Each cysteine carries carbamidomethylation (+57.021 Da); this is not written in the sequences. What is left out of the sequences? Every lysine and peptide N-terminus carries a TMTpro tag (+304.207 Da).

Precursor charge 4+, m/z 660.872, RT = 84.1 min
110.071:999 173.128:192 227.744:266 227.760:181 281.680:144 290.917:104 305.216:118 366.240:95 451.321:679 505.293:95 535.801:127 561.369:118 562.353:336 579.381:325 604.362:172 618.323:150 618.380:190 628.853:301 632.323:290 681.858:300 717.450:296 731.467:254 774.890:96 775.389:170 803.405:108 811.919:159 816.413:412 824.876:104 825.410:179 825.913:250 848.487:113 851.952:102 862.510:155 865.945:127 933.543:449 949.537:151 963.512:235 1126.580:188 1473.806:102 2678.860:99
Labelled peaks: 451.321: y1 +K, 579.381: y2 +Q, 505.293: b2 +AE, 604.362: b3 +V, 717.450: b4 +I, 848.487: b5 +M, 963.512: b6 +N(deam), 1126.580: b7 +Y, 632.323: b8++ +H, 681.858: b9++ +V, 774.890: b11++ +GE, 825.410: b12++ +T, 561.369: y2-H2O, 562.353: y2-NH3, 281.680: y2-NH3++, 816.413: b12-H2O++, 865.945: b13-H2O++, 110.071: Imm-H, 305.216: cleaved tag, 775.389: b11++ isotope, 825.913: b12++ isotope
Top hit: AEVIMN(deam)YHVGETVLSLQK
Match probability: 99%
Elemental formula: C106[13C]14H196N24[15N]4O35S
Calculated monoisotopic mass: 2639.4490 Da
Explained intensity: 63%
Bond coverage: 12 of 17
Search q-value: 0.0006
Protein match: Splicing factor 3B subunit 3 (SF3B3, Q15393)
Species: Homo sapiens
Measured neutral mass: 2639.459 Da
Order not fixed by the main ion series: A1-E2, G10-E11, V13-L16

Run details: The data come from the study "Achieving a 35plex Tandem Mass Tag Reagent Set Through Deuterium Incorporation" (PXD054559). The sample was sourced from Homo sapiens. Enzymatic digestion was performed using trypsin. Ion dissociation was performed by HCD.